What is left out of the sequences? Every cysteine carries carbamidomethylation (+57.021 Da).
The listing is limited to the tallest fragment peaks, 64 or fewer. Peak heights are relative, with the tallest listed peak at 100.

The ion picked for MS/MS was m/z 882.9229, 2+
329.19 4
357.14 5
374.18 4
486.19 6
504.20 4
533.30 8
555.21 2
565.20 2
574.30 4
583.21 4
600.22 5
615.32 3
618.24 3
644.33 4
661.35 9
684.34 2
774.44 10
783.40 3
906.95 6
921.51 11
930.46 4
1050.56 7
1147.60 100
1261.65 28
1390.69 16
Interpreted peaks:
b4-H2O+: 357.14
b5-H2O+: 486.19
b5+: 504.20
y5+: 533.30
y10++: 574.30
b6-H2O+: 600.22
PEFIQ internal: 615.32
b6+: 618.24
y6-NH3+: 644.33
y6+: 661.35
y7+: 774.44
y8+: 921.51
y9+: 1050.56
y10+: 1147.60
y11+: 1261.65
y12+: 1390.69
Likeliest peptide: SGTEENPEFIQSVEAK [near certain]
Modified residues: none
Calculated monoisotopic mass: 1763.8214 Da
Precursor mass error: +5.6 ppm
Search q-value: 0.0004

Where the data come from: Organism(s): Arabidopsis thaliana. The sample: strain: Col-0; time: 2.5 weeks growth; medium: soil, 16 hour photoperiod. Enzyme used for proteolysis: trypsin. Spectra were acquired on Q Exactive.